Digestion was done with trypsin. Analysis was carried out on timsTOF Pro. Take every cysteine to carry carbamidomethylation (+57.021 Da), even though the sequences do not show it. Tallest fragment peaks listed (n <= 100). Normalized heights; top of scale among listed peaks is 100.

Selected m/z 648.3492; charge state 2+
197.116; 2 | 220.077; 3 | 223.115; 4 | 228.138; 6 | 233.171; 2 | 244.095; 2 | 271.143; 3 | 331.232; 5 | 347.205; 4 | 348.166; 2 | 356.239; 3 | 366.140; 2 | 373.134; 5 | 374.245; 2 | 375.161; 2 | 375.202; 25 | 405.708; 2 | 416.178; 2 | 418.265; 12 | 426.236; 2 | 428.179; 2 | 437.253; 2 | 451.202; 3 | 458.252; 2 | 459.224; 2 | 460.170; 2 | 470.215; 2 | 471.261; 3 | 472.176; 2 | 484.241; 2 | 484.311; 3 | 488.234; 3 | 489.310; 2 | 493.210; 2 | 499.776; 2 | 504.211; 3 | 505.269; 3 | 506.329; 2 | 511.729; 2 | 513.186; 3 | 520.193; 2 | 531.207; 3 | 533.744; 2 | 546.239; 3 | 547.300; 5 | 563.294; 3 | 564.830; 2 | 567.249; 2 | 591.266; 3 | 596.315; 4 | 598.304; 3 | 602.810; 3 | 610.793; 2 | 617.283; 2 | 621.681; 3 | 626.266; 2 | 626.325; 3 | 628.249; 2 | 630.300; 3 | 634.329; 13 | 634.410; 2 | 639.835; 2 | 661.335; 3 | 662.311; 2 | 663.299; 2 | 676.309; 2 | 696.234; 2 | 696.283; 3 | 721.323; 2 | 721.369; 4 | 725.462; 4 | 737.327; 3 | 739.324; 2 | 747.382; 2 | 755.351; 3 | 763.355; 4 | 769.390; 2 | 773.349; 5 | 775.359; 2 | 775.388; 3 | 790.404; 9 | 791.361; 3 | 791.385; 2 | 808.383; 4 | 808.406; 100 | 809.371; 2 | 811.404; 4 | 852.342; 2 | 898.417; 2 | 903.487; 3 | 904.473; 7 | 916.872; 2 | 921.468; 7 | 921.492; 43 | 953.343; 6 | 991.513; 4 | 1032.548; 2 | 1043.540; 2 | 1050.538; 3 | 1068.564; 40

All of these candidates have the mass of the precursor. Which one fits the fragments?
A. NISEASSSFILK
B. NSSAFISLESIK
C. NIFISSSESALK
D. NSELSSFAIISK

Selected: C, NIFISSSESALK. Matches (b and y ions) = 2 for A, 0 for B, 10 for C and 0 for D.

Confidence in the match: 0.99
Ions assigned:
mz,ion
808.406,y8
921.492,y9
1068.564,y10
375.202,b3
634.329,y6
418.265,y4
790.404,y8-H2O
904.473,y9-NH3
228.138,b2
547.300,y5
331.232,y3
721.369,y7
347.205,a3
1050.538,y10-H2O
903.487,y9-H2O
471.261,b4-NH3
374.245,int(IFI)
639.835,parent-NH3++
791.385,y8-NH3